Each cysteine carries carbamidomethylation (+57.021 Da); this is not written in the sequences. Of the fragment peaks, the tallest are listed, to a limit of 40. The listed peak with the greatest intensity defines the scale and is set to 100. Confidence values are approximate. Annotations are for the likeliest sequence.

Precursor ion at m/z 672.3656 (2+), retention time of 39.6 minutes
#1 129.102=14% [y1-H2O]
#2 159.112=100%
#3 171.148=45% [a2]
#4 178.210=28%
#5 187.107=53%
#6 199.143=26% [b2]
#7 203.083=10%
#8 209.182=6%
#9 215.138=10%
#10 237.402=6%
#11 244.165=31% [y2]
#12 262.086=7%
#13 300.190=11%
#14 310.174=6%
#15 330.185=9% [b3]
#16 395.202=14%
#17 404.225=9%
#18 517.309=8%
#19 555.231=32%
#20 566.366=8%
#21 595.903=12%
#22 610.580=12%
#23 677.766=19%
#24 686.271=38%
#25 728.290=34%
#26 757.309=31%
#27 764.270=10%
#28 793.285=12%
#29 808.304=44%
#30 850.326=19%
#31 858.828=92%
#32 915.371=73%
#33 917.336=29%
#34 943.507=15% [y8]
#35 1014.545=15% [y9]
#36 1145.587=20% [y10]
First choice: VVMALENETLPK
Estimated confidence: good, 90%
Could also be: nothing close
Mods: none
Chemical formula: C59H102N14O19S
Monoisotopic mass: 1342.7166 Da
Mass error: +0.0 ppm
Protein: Polyketide synthase (pks, Q3L885)
Position in protein: 372-383
Taxon: Mycolicibacterium smegmatis
Measured neutral mass: 1342.717 Da
Order not fixed by the main ion series: L5-L10, P11-K12

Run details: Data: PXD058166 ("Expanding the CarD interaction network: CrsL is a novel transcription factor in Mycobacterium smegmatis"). The sample comes from Mycolicibacterium smegmatis. Experimental condition: material: cells; genotype: CarD-FLAG; treatment: anhydrotetracycline induction; dose: 1 ng/mL anhydrotetracycline; time: exponential phase (6 h); medium: Middlebrook 7H9 with 0.2% glycerol and 0.05% Tween 80; extract: anti-FLAG immunoprecipitation eluate. The proteins had been digested by trypsin. Measured on Orbitrap Fusion Lumos (HCD).